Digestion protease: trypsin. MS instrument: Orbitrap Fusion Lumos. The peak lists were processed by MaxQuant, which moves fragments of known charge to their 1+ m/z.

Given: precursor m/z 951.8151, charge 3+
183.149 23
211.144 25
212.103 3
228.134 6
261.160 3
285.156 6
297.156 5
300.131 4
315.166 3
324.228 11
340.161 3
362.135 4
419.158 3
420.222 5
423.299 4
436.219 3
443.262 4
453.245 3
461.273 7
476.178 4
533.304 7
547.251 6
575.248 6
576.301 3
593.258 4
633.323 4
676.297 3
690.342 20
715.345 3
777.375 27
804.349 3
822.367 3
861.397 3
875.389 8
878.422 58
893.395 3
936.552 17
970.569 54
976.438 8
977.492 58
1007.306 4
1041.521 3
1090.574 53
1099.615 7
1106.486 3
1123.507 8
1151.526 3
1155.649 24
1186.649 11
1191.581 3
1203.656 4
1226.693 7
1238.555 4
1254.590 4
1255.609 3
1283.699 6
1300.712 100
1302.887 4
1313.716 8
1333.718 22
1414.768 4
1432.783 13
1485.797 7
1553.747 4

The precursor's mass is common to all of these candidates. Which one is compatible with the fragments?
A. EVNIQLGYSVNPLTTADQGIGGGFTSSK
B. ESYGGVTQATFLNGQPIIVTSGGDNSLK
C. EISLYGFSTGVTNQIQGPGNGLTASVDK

B
Matched fragment ions of the b and y series: 0 for A, 15 for B and 1 for C.

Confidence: very strong, 99%
Matched peaks:
183.15 → int(PI-CO)
211.14 → int(PI)
228.13 → int(LN)
261.16 → int(FL)
285.16 → int(LNG)
297.16 → int(NSL-H2O)
300.13 → int(NGQ)
315.17 → int(NSL)
324.23 → int(PII)
362.14 → b(3)-H2O
419.16 → b(4)-H2O
423.30 → int(PIIV)
443.26 → y(4)-H2O
461.27 → y(4)
476.18 → b(5)-H2O
575.25 → b(6)-H2O
576.30 → y(5)
593.26 → b(6)
633.32 → y(6)
676.30 → b(7)-H2O
690.34 → y(7)
777.38 → y(8)
804.35 → b(8)-H2O
822.37 → b(8)
861.40 → y(9)-NH3
875.39 → b(9)-H2O
878.42 → y(9)
893.40 → b(9)
976.44 → b(10)-H2O
977.49 → y(10)
1090.57 → y(11)
1123.51 → b(11)-H2O
1186.65 → y(12)-NH3
1203.66 → y(12)
1254.59 → b(12)
1283.70 → y(13)-NH3
1300.71 → y(13)
1485.80 → y(15)